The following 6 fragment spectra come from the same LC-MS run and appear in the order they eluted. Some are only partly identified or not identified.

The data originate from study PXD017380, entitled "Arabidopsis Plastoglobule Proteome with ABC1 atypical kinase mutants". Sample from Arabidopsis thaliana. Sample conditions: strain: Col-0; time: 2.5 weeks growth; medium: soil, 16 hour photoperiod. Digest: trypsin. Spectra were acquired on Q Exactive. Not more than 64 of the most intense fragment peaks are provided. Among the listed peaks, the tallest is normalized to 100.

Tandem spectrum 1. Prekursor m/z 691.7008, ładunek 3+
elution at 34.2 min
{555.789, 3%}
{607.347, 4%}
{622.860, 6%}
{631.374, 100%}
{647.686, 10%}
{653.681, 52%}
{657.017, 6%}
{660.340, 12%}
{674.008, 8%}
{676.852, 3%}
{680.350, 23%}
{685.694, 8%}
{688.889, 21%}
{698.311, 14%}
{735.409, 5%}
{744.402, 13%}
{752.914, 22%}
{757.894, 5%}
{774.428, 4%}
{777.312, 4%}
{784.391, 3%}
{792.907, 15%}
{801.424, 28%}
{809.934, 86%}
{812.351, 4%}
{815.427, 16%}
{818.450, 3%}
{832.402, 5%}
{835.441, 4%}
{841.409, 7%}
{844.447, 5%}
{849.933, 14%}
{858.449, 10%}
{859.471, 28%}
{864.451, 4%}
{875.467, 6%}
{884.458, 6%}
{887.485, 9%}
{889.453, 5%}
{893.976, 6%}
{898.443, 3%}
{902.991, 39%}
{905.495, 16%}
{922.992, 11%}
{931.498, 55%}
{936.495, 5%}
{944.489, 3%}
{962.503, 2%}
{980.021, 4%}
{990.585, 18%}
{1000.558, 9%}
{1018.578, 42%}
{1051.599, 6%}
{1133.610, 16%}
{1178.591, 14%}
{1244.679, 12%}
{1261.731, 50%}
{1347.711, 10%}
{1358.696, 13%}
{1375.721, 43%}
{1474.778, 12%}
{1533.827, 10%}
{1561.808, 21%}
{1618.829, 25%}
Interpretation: not identified
Observed mass: 2072.081 Da

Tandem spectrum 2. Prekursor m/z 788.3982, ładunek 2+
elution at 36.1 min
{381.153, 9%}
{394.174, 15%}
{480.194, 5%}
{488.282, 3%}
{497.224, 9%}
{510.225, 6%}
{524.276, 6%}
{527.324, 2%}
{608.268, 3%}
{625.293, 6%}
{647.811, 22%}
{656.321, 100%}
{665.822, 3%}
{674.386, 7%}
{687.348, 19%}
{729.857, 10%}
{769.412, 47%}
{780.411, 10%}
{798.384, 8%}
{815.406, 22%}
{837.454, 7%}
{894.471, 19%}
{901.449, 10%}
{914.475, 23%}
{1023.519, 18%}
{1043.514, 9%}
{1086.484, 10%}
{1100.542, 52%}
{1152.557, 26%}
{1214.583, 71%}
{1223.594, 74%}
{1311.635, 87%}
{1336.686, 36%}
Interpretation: unassigned
Observed mass: 1574.782 Da

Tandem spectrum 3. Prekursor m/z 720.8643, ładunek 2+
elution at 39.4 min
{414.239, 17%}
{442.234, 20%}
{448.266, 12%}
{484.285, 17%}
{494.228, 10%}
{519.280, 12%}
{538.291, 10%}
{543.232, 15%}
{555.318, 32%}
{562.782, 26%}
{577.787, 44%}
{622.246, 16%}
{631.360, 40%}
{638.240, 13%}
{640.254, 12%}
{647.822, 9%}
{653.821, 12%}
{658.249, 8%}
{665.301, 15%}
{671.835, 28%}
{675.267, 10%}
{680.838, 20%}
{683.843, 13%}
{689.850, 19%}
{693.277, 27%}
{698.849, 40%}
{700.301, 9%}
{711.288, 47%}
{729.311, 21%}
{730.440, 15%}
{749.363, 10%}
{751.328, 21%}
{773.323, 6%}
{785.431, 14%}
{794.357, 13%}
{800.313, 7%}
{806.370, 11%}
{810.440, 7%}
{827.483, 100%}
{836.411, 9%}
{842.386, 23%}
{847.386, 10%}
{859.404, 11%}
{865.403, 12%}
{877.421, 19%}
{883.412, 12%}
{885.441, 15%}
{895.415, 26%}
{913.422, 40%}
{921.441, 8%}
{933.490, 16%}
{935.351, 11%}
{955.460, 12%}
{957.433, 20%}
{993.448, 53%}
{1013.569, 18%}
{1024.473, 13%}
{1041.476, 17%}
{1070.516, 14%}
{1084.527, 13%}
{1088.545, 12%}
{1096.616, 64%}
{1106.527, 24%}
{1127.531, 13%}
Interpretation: unknown
Observed mass: 1439.714 Da

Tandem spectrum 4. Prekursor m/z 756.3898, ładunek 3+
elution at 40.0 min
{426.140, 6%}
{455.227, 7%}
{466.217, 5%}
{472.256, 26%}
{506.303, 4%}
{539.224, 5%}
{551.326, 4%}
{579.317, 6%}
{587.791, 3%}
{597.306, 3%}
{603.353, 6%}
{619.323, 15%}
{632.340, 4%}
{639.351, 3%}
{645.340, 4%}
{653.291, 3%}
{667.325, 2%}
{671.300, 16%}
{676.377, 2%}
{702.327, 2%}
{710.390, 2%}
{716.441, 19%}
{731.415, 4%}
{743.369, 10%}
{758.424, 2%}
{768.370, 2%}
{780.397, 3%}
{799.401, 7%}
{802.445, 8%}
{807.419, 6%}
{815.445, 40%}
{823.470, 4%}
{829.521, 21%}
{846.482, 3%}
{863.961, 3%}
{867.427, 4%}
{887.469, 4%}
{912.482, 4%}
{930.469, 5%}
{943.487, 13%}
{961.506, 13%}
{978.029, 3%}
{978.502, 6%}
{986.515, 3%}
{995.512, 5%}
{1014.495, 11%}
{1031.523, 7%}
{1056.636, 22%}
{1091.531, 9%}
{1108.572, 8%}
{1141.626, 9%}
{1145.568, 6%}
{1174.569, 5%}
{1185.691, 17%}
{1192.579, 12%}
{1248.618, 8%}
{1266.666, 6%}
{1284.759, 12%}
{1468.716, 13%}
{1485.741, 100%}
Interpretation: unassigned
Observed mass: 2266.148 Da

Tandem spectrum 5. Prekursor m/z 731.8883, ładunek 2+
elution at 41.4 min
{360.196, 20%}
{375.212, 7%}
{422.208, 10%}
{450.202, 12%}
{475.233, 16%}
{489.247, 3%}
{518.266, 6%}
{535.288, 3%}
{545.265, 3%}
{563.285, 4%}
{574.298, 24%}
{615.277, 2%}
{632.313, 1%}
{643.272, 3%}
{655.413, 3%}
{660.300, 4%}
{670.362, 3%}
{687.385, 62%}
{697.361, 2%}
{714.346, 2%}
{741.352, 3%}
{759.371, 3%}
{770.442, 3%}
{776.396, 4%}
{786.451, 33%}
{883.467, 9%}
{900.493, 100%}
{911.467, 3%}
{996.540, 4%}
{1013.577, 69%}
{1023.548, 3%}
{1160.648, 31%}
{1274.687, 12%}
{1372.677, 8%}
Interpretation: unknown
Observed mass: 1461.762 Da
Seems to contain ions of: SSSLQSHTSNFLNVLVDANR [z=3] - y3 360.196, y5 574.298, y7 786.451, y8 900.493, y9 1013.577, y10 1160.648, y11 1274.687

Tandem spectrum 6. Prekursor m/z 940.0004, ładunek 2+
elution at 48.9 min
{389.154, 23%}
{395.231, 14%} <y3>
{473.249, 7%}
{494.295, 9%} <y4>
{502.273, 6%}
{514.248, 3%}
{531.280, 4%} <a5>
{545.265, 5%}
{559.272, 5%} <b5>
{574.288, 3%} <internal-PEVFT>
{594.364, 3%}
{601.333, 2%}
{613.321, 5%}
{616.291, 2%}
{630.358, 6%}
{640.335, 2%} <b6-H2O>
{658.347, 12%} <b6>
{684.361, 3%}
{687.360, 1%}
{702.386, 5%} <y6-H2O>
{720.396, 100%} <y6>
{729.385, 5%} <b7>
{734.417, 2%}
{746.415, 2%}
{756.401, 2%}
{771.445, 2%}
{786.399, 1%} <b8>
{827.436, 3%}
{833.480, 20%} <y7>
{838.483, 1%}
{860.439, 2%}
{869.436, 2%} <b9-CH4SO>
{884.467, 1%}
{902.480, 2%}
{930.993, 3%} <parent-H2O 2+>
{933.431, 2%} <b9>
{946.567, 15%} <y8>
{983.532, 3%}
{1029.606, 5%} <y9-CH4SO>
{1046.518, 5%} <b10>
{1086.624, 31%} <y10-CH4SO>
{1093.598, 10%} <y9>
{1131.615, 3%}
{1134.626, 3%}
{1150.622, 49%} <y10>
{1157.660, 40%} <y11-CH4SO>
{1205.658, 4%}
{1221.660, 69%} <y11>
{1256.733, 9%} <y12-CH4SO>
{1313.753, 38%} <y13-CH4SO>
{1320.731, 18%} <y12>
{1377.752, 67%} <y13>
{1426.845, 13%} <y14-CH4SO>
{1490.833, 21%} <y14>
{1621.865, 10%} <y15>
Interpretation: WAMLGVAGM[+15.9949]LLPEVFTK (confident, 99%)
PTMs: oxidation on M9
Theoretical neutral mass: 1877.9783 Da
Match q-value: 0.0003
Observed mass: 1877.986 Da
Order not fixed by the main ion series: W1-A2, P12-E13, F15-K17